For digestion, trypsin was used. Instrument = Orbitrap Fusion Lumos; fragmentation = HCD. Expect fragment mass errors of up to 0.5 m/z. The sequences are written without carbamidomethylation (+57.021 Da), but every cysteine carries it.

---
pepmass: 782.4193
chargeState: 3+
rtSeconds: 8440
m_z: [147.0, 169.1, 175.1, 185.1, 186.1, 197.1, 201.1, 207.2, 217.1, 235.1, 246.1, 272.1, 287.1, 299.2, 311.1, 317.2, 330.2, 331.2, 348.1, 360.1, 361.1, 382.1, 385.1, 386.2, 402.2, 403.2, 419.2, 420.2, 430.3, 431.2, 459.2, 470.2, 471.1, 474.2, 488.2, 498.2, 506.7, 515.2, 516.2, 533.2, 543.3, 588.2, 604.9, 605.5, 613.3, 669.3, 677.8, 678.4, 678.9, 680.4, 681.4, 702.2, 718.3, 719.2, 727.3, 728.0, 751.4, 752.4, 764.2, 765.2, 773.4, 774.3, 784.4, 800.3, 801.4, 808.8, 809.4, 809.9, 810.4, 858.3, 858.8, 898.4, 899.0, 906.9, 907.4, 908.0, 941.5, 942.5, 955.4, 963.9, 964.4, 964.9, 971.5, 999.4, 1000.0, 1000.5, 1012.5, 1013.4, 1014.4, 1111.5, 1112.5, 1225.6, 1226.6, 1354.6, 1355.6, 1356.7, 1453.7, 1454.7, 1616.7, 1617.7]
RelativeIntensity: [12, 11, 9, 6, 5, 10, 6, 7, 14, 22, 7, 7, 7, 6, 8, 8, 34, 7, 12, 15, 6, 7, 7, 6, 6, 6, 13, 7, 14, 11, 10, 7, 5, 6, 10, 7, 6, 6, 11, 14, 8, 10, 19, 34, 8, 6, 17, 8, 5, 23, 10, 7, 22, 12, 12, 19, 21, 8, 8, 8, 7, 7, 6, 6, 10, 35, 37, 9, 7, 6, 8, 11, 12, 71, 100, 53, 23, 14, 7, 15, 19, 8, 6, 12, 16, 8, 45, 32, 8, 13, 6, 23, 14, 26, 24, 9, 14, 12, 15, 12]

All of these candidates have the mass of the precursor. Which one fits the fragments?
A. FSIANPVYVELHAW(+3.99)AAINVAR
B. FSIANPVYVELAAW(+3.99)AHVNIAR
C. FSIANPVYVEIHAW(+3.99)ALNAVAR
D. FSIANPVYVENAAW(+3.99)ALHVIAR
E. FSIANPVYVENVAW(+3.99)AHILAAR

Answer E: FSIANPVYVENVAW(+3.99)AHILAAR. Series b and y, matched ions: 22 for A, 20 for B, 21 for C, 19 for D and 29 for E.

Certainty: 0.90
What each peak is: [(907.4, "y16^2+"), (1012.5, "y9"), (809.4, "y14^2+"), (330.2, "b3-H2O"), (1013.4, "y9 M+1"), (1354.6, "y12"), (1355.6, "y12 M+1"), (680.4, "y6"), (1225.6, "y11"), (941.5, "y8"), (235.1, "b2"), (751.4, "y7"), (964.4, "y17^2+"), (677.8, "y12^2+"), (1000.0, "y18^2+"), (1616.7, "y14"), (430.3, "y4"), (942.5, "y8 M+1"), (1226.6, "y11 M+1"), (217.1, "b2-H2O"), (1453.7, "y13"), (533.2, "b5"), (1111.5, "y10"), (419.2, "b4"), (1454.7, "y13 M+1"), (727.3, "y13^2+"), (1617.7, "y14 M+1"), (348.1, "b3"), (516.2, "b5-NH3"), (681.4, "y6 M+1"), (175.1, "y1"), (317.2, "y3"), (752.4, "y7 M+1"), (543.3, "y5"), (272.1, "y5^2+"), (246.1, "y2"), (207.2, "a2"), (1112.5, "y10 M+1"), (299.2, "y3-H2O"), (506.7, "y9^2+"), (858.3, "y15^2+"), (515.2, "b5-H2O")]